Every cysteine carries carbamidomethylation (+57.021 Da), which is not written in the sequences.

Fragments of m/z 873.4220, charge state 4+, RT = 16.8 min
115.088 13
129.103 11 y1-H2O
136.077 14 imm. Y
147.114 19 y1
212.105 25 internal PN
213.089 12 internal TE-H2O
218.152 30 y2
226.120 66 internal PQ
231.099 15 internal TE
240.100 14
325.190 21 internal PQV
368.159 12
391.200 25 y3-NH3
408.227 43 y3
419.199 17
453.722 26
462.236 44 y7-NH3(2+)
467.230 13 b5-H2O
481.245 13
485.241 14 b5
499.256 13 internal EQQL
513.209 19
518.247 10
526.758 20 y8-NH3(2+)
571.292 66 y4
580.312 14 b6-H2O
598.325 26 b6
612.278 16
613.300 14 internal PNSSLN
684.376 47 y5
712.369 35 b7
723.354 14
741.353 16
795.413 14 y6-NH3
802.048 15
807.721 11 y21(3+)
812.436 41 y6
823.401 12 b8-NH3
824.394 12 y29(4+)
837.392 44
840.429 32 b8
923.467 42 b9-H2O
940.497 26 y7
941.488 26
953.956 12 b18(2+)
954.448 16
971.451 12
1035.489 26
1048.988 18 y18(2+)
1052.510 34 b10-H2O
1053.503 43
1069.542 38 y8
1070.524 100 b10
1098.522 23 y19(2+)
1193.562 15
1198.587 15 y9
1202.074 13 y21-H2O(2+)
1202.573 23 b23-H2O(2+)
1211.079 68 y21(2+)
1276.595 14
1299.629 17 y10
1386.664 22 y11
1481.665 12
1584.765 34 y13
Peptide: VPNSSLNQTEPQVSSSHNPTSTEEQQLYW[Trp->Kynurenin]AK
Assignment confidence: 0.85
Lower-ranked matches: none found
Modified residues: oxidation to kynurenine on W29
Chemical formula: C148H228N42O56
Theoretical neutral mass: 3489.6284 Da
Precursor mass error: +8.7 ppm
Backbone bonds with an ion: 20 of 30

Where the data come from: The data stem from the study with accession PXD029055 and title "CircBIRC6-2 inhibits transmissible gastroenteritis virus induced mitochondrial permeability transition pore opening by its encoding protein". The material is from Sus scrofa domesticus. Conditions of this sample: strain: IPEC-J2; material: cells; genotype: overexpression of Flag-BIRC6-236aa; treatment: TGEV infection; dose: 1 MOI; time: 12 h after infection. Digestion of the proteins employed trypsin. Spectra were recorded on Orbitrap Fusion Lumos using HCD fragmentation.